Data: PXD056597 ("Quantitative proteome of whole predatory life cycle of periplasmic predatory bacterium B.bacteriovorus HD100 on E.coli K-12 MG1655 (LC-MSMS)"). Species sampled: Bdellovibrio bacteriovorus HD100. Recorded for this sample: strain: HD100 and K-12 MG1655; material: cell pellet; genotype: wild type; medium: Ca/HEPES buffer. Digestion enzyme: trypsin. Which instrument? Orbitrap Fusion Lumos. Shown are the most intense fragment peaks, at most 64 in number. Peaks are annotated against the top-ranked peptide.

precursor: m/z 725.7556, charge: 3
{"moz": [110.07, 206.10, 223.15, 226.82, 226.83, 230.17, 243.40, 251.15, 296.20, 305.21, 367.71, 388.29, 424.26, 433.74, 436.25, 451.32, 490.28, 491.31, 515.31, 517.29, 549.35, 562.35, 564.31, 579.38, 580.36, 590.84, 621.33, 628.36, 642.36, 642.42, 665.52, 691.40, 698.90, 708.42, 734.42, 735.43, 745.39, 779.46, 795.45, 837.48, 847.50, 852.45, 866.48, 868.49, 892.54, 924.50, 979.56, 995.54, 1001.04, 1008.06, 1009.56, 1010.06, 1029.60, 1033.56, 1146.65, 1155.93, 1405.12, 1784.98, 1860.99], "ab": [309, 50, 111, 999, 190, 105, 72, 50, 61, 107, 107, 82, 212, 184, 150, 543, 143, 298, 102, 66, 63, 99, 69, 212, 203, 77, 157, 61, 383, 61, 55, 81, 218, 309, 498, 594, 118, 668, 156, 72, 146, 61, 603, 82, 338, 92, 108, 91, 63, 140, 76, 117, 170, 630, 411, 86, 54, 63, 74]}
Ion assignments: 110.07 is Imm-H | 223.15 is int LH-CO | 251.15 is int LH | 305.21 is intact tag | 436.25 is b1 | 451.32 is y1 | 515.31 is y6++ | 562.35 is y2-H2O | 564.31 is b2 | 580.36 is y2 | 621.33 is b3 | 642.36 is b9++ | 698.90 is b10++ | 708.42 is y3 | 734.42 is b4 | 779.46 is y4 | 847.50 is b5 | 892.54 is y5 | 1029.60 is y6 | 1033.56 is b7 | 1146.65 is b8
Suggested sequence: [+304.2071]-MQGLIADLHLAQEK[+304.2071]
Probability: 99%
Not ruled out: nothing close
Calculated monoisotopic mass: 2174.2379 Da; Precursor error: +3.3 ppm; Matched intensity: 49%; Bond coverage: 12 of 13; Taxon: Bdellovibrio bacteriovorus; Order not shown by the fragments: A6-D7
Further peaks fit a co-eluting peptide: [+304.2071]-SVPFMLVTAESEQK[+304.2071] (3+, m/z 725.40): 491.31 is b2 | 579.38 is y2 | 735.43 is b4 | 795.45 is y4 | 866.48 is b5 | 924.50 is y5 | 979.56 is b6 | 995.54 is y6